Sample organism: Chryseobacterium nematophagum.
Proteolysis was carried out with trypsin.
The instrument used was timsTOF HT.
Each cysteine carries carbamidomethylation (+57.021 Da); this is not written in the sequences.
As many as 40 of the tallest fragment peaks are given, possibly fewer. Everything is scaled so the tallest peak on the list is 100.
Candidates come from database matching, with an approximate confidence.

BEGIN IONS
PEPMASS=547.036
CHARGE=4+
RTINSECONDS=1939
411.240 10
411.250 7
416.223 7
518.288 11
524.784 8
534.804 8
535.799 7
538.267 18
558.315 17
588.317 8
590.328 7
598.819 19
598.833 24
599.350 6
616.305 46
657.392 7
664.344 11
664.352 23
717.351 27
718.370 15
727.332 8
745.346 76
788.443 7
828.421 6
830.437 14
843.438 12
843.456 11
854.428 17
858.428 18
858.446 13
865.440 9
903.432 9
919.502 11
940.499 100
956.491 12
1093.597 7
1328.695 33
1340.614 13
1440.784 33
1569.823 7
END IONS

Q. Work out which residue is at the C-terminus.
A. Arginine, written R.

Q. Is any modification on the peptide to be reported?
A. No, none.

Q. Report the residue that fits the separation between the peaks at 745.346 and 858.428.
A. Gap 113.082: leucine or isoleucine (L/I), residue mass 113.084.

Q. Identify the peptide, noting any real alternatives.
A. SRATAEELMGAKPGEVFVHR
P(correct): 0.99

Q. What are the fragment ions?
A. 411.250: y3, 558.315: y4, 657.392: y5, 843.456: y7, 940.499: y8, 534.804: y9++, 598.833: y11++, 664.352: y12++, 1440.784: y13, 1569.823: y14, 416.223: b4, 616.305: b6, 745.346: b7, 858.428: b8, 590.328: y11-NH3++, 727.332: b7-H2O, 717.351: a7, 830.437: a8

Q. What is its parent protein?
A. Carbonic anhydrase (D1631_01990, A0A3M7LFR2), residues 46 to 65.